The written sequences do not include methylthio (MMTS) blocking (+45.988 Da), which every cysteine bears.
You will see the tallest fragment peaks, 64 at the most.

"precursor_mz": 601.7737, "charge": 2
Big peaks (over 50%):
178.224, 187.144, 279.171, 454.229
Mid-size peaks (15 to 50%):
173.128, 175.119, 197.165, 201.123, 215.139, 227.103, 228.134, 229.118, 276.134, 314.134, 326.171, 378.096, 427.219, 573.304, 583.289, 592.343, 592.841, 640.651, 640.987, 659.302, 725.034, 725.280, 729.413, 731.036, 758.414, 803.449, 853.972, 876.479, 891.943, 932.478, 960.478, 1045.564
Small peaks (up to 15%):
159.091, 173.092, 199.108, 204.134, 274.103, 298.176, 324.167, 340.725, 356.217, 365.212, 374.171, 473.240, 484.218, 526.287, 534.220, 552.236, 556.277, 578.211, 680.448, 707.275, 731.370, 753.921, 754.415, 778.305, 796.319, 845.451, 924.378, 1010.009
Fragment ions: 173.128: a(2), 201.123: b(2), 279.171: y(2), 578.211: b(5), 707.275: b(6)-H2O, 725.280: b(6), 778.305: b(7)-H2O, 796.319: b(7), 924.378: b(8)
Assignment: TVM(+15.99)DDFAQFL [medium, 80%]
Measured neutral mass: 1201.533 Da

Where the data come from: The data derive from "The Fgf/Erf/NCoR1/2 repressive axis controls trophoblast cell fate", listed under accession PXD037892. Sampled organism(s): Mus musculus. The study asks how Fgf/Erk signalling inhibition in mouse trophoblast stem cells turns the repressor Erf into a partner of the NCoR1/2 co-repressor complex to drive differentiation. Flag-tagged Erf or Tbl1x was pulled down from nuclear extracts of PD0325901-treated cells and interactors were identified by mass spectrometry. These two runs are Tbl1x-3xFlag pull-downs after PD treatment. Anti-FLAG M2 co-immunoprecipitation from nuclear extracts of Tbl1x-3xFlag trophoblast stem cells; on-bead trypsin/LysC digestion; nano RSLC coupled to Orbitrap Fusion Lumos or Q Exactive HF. Sample details: strain: TSGFP trophoblast stem cell line; material: trophoblast stem cells; genotype: Tbl1x-3xFlag overexpression; treatment: PD0325901; dose: 3 µM; extract: anti-FLAG co-immunoprecipitation of nuclear extract, on-bead digest; method: Orbitrap Fusion Lumos. The protease used was trypsin. Fragment ions were generated by HCD.